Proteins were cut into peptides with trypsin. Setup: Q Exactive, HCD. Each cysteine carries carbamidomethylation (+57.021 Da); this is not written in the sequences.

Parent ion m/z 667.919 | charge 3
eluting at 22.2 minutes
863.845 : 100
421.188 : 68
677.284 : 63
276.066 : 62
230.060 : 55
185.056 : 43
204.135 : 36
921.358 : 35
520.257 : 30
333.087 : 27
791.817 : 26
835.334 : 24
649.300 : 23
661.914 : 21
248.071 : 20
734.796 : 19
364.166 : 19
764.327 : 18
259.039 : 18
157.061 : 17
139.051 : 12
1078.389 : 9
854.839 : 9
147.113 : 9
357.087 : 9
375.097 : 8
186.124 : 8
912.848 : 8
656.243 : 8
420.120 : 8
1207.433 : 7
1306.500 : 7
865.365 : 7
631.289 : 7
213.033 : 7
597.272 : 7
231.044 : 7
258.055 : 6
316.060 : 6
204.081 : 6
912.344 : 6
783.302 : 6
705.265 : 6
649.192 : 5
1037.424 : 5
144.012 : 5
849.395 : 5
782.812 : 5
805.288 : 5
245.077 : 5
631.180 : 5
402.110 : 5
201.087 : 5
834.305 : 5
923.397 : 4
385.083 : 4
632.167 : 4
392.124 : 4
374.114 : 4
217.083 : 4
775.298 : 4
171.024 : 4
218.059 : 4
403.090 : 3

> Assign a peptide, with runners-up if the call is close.
1. CDGSNDCRDGTDEVGCGK - 99%

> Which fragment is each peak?
- 147.113: y1
- 204.135: y2
- 364.166: y3
- 421.188: y4
- 520.257: y5
- 649.300: y6
- 764.327: y7
- 1037.424: y10
- 597.272: y11++
- 677.284: y12++
- 734.796: y13++
- 791.817: y14++
- 835.334: y15++
- 863.845: y16++
- 921.358: y17++
- 276.066: b2
- 333.087: b3
- 420.120: b4
- 649.192: b6
- 186.124: y2-H2O
- 631.289: y6-H2O
- 782.812: y14-H2O++
- 783.302: y14-NH3++
- 854.839: y16-H2O++
- 912.848: y17-NH3++
- 258.055: b2-H2O
- 402.110: b4-H2O
- 631.180: b6-H2O
- 632.167: b6-NH3
- 248.071: a2
- 392.124: a4
- 661.914: p-H2O+++
- 217.083: TD internal
- 218.059: GC internal
- 245.077: DE internal

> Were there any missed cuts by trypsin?
1, after R8.

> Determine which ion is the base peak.
The peak at m/z 863.845 belongs to y16++, i.e. the last 16 residues (GSNDCRDGTDEVGCGK), charge 2+.

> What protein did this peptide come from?
Uncharacterized protein (NEMVEDRAFT_v1g107027, A7S6X5), residues 8 to 25.

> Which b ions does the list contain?
b2, b3, b4 and b6.